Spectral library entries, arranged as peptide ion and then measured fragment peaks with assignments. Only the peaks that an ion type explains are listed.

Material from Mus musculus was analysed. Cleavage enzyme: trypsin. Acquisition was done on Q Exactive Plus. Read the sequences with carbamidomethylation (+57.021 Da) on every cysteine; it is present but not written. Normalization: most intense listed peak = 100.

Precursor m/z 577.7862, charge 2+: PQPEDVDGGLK
84.045 [8] immonium E-H2O
84.081 [24] immonium K-NH3
86.097 [27] immonium L/I
101.071 [8] immonium Q
102.055 [7] immonium E
129.102 [39] y_1-H2O
130.086 [12] y_1-NH3
147.113 [20] y_1
171.113 [2] int. GL
198.123 [38] a_2
199.108 [4] int. PE-CO
209.092 [4] b_2-NH3
226.118 [75] b_2
227.102 [4] int. PE
260.197 [2] y_2
342.129 [7] int. PED
374.239 [24] y_4
441.200 [5] int. PEDV
465.229 [2] y_9 2+
489.266 [16] y_5
556.227 [8] int. PEDVD
588.336 [10] y_6
703.359 [12] y_7
832.400 [8] y_8
911.445 [4] y_9-H2O
929.455 [100] y_9
1040.490 [4] y_10-NH3
Estimated confidence: 99%